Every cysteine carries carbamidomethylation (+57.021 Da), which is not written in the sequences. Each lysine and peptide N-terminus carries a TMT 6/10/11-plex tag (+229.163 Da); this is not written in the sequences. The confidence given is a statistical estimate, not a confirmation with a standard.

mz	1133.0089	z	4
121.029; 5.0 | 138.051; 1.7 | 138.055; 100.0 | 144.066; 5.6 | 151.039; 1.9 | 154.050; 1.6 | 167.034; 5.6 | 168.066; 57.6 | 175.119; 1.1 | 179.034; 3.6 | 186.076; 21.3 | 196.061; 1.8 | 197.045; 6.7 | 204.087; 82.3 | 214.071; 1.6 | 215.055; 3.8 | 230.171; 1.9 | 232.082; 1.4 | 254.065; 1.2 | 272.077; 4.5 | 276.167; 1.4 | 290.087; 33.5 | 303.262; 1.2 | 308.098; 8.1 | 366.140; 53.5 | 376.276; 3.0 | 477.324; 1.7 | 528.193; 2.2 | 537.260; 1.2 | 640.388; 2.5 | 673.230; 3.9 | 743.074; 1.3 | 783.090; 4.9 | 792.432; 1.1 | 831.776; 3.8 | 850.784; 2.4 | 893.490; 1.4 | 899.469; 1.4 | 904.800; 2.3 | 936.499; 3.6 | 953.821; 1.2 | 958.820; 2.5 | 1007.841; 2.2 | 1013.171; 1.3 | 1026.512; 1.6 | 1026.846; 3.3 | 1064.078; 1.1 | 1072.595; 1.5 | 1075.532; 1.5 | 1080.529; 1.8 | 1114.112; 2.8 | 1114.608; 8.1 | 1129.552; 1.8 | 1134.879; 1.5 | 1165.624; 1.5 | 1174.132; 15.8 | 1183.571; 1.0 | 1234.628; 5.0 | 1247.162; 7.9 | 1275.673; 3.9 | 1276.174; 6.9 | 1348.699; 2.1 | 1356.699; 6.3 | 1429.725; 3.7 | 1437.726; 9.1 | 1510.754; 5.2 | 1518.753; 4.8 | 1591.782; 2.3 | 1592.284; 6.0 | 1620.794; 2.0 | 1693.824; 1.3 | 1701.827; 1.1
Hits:
  TIEQERN(HexNAc4Hex5Fuc1NeuGc2)ASFVYTK with an M+2 precursor (fairly high, 90%)
Theoretical neutral mass: 4525.9881 Da; Cleavages seen: 3 of 13; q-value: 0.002; Residues the ladder does not order: T1-V11
Peak labels:
ion	m/z
ox HexNAc fragment	138.055
ox HexNAc fragment	144.066
ox HexNAc-2H2O	168.066
ox HexNAc-H2O	186.076
ox HexNAc	204.087
whole tag	230.171
ox NeuGc-H2O	290.087
ox NeuGc	308.098
ox HexHexNAc	366.140
y1	376.276
y2	477.324
ox Hex2HexNAc	528.193
y3	640.388
Y1³⁺	783.090
Y1+Fuc³⁺	831.776
Y2³⁺	850.784
Y2+Fuc³⁺	899.469
Y3³⁺	904.800
Y4³⁺	958.820
Y0²⁺	1072.595
Y1²⁺	1174.132
Y1+Fuc²⁺	1247.162
Y2²⁺	1275.673
Y2²⁺+i	1276.174
Y2+Fuc²⁺	1348.699
Y3²⁺	1356.699
Y4²⁺	1437.726
Y5²⁺	1518.753

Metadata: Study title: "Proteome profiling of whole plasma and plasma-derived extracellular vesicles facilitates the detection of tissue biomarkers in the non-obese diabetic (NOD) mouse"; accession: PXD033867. In terms of species, the sample is from Mus musculus. Plasma from pre-diabetic NOD mice (a type 1 diabetes model) was profiled as whole depleted plasma and as plasma-derived extracellular vesicle fractions. The aim was to test whether parallel analysis increases proteome depth and helps find tissue-enriched proteins. Sample conditions: strain: NOD; fraction: HiRIEF fraction 02. The digestion used trypsin. Instrument and fragmentation method: Q Exactive HF, HCD.